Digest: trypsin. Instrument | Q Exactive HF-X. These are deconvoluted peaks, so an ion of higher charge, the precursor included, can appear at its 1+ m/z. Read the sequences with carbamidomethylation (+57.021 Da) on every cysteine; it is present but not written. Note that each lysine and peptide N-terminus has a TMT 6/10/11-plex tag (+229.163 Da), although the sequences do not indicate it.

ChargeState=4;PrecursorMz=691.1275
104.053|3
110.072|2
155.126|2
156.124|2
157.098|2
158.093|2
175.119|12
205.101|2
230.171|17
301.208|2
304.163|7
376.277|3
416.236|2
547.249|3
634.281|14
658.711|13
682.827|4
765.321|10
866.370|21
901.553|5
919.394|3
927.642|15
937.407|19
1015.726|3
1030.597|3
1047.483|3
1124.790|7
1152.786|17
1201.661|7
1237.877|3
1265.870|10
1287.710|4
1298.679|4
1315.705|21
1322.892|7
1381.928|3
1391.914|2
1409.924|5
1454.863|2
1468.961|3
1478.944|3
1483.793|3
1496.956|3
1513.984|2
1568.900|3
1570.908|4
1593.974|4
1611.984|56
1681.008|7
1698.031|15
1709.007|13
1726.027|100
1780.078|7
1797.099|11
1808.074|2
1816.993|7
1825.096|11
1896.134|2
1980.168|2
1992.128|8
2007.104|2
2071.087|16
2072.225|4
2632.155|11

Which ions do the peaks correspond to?
175.119 (y1 +R) | 304.163 (y2 +E) | 547.249 (y4 +NE) | 634.281 (y5 +S) | 765.321 (y6 +M) | 866.370 (y7 +T) | 937.407 (y8 +A) | 1015.726 (b3 +KKA) | 1152.786 (b4 +H) | 1265.870 (b5 +L) | 1322.892 (b6 +G) | 1409.924 (b7 +S) | 1496.956 (b8 +S) | 1611.984 (b9 +D) | 1726.027 (b10 +N) | 1825.096 (b11 +V) | 1896.134 (b12 +A) | 158.093 (y1-NH3) | 919.394 (y8-H2O) | 1391.914 (b7-H2O) | 1478.944 (b8-H2O) | 1593.974 (b9-H2O) | 1709.007 (b10-NH3) | 1808.074 (b11-NH3) | 1980.168 (b13-NH3) | 1124.790 (a4) | 1237.877 (a5) | 1381.928 (a7) | 1468.961 (a8) | 1698.031 (a10) | 1797.099 (a11) | 104.053 (imm(M)) | 110.072 (imm(H)) | 230.171 (cleaved tag)

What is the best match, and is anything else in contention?
KKAHLGSSDNVATMSNEER [confident]

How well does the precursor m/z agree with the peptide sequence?
m/z calculated: 691.1272. Resulting error: +0.4 ppm.

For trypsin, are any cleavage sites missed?
The sequence shows 2: after K1 and K2.

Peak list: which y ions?
y1, y2, y4, y5, y6, y7 and y8.

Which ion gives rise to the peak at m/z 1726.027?
Peak at m/z 1726.027, assigned b10: the first 10 residues (KKAHLGSSDN), charge 1+.